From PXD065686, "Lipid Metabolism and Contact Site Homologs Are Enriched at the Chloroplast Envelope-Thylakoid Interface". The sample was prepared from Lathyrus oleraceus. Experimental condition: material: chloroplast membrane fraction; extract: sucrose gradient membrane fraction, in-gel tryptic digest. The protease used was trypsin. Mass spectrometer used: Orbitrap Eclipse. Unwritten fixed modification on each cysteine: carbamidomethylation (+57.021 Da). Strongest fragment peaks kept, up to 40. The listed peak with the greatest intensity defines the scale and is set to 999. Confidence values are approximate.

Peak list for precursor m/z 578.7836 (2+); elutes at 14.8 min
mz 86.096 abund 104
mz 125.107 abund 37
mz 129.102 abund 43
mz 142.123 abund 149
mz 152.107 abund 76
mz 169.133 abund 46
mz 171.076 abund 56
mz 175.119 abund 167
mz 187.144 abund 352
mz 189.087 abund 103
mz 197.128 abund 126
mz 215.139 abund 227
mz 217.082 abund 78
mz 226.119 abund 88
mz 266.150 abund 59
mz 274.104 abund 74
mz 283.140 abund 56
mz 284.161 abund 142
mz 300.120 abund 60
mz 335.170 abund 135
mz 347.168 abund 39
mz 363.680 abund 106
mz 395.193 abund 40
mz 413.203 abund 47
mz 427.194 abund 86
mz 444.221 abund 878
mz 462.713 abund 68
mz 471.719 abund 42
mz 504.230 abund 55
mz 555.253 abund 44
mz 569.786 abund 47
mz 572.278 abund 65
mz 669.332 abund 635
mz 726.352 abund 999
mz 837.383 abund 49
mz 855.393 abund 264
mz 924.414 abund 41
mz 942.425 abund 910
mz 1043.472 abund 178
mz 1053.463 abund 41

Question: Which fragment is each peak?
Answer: 175.119 [y1 +R], 347.168 [y3 +GD], 444.221 [y4 +P], 572.278 [y5 +Q], 669.332 [y6 +P], 335.170 [y6^2], 726.352 [y7 +G], 363.680 [y7^2], 855.393 [y8 +E], 942.425 [y9 +S], 471.719 [y9^2], 1043.472 [y10 +T], 215.139 [b2 +LT], 427.194 [y4-17], 555.253 [y5-17], 837.383 [y8-18], 924.414 [y9-18], 462.713 [y9-18^2], 197.128 [b2-18], 284.161 [b3-18], 413.203 [b4-18], 187.144 [a2], 171.076 [int TS-18], 189.087 [int TS], 217.082 [int SE], 226.119 [int PQ], 274.104 [int SEG], 283.140 [int GPQ], 86.096 [Imm-L/I]

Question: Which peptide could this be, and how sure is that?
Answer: LTSEGPQPGDR
Estimated confidence: very strong
Next best: n/a

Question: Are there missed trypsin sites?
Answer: Count: 0.

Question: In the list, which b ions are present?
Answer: b2.